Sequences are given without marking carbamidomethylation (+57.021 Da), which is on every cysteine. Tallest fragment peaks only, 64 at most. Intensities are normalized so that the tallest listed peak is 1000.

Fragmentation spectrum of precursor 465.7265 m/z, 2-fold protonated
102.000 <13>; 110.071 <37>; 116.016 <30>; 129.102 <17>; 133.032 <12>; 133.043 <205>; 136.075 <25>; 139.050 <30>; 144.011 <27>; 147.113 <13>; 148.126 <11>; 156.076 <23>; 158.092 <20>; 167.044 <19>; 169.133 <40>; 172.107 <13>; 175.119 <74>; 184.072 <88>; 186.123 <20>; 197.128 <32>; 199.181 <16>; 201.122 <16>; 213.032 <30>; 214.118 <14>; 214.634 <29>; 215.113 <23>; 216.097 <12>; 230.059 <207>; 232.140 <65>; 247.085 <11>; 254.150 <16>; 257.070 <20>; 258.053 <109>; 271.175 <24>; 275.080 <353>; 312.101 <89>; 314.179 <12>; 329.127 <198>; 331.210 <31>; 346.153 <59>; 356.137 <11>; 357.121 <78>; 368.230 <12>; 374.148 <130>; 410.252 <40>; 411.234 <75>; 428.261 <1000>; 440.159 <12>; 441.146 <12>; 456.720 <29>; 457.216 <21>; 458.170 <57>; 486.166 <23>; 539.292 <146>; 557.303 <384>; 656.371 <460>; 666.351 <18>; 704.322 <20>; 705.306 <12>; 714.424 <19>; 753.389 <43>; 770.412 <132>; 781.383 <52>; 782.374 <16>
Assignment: CNVEPVGR
Confidence: 99%
Modifications: only the fixed ones
Chemical formula: C37H63N13O13S
Matched intensity: 76%
Bond coverage: 7 of 7
Order taken from the database: none
Fragment matches:
y4	428.26
y6	656.37
y5	557.30
b2	275.08
a1	133.04
y5-H2O	539.29
y7	770.41
b3	374.15
b2-NH3	258.05
b3-NH3	357.12
y4-NH3	411.23
y1	175.12
y2	232.14
a3	346.15
y7-NH3	753.39
internal PV-CO	169.13
y4-H2O	410.25
internal PV	197.13
y3	331.21
y4 2+	214.63
p-H2O 2+	456.72
b4-NH3	486.17
y2-NH3	215.11
p-NH3 2+	457.22
b2-H2O	257.07
y1-NH3	158.09
internal NV-CO	186.12
internal PVG	254.15
internal NV	214.12
y3-NH3	314.18
b3-H2O	356.14
a2	247.09

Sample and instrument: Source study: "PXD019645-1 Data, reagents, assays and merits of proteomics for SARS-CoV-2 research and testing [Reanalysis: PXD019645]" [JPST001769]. Proteins were digested with trypsin. The peptides were measured on Orbitrap Fusion Lumos.